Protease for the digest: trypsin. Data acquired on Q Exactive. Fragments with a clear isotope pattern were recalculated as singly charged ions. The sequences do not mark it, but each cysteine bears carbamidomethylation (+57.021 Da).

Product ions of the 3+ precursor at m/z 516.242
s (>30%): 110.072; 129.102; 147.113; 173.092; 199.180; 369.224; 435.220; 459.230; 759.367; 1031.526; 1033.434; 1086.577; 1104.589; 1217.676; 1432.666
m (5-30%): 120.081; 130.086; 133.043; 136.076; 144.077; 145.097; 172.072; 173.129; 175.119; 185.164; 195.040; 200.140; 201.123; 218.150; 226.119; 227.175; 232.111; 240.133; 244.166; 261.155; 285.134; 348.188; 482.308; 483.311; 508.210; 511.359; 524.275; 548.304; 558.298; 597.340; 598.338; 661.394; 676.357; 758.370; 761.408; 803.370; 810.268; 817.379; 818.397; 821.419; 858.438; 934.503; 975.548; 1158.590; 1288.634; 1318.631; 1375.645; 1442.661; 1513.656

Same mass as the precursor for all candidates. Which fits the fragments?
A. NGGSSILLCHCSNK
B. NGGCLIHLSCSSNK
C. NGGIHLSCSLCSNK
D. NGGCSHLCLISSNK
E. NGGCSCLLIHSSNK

NGGCSHLCLISSNK, option D. For the b and y ions, the match counts are 8 for A, 9 for B, 8 for C, 13 for D and 9 for E.

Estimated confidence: firm
Explained peaks:
129.10 → y1-H2O
435.22 → y4
147.11 → y1
1432.67 → y13
110.07 → Imm-H
548.30 → y5
130.09 → y1-NH3
1318.63 → y11
821.42 → y7
133.04 → Imm-C(cam)
1375.65 → y12
261.16 → y2
661.39 → y6
172.07 → b2
1158.59 → y10
348.19 → y3
934.50 → y8
144.08 → a2